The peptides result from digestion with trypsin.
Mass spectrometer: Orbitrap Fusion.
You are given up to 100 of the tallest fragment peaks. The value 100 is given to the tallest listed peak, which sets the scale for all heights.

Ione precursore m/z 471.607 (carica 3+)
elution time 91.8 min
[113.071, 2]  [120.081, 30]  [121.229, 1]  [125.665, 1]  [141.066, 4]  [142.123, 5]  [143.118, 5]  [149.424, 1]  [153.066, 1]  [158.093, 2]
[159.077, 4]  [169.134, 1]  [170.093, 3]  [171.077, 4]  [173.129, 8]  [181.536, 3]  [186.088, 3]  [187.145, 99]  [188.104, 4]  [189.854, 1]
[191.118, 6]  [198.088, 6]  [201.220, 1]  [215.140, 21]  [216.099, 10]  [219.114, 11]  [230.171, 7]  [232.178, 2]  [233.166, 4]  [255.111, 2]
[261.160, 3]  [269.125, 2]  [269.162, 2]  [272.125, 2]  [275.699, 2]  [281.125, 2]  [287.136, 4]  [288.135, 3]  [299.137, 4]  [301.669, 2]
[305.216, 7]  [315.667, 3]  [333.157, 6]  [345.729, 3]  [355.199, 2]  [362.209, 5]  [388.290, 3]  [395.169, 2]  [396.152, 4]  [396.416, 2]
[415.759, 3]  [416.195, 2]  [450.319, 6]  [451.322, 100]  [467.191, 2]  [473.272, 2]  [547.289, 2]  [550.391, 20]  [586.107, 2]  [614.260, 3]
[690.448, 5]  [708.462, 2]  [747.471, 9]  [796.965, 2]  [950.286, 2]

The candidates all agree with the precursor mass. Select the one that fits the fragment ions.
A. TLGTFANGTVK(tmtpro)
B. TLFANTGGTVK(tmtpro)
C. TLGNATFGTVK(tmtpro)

B
b and y ions matched: 5 for A, 7 for B and 5 for C.

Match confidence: very strong
Fragment assignments: Imm-F (120.081); internal TG-H2O (141.066); internal AN-CO (158.093); internal TG (159.077); internal AN (186.088); a2 (187.145); internal NT-CO (188.104); internal FA-CO (191.118); internal NT-H2O (198.088); b2 (215.140); internal NT (216.099); internal FA (219.114); internal LF-CO (233.166); internal LF (261.160); internal ANT-H2O (269.125); y2^2 (275.699); internal ANT (287.136); tag ion (305.216); internal FAN (333.157); y4-H2O^2 (345.729); b3 (362.209); y1 (451.322); b5 (547.289); y2 (550.391); y4-H2O (690.448); y4 (708.462); y5-H2O (747.471)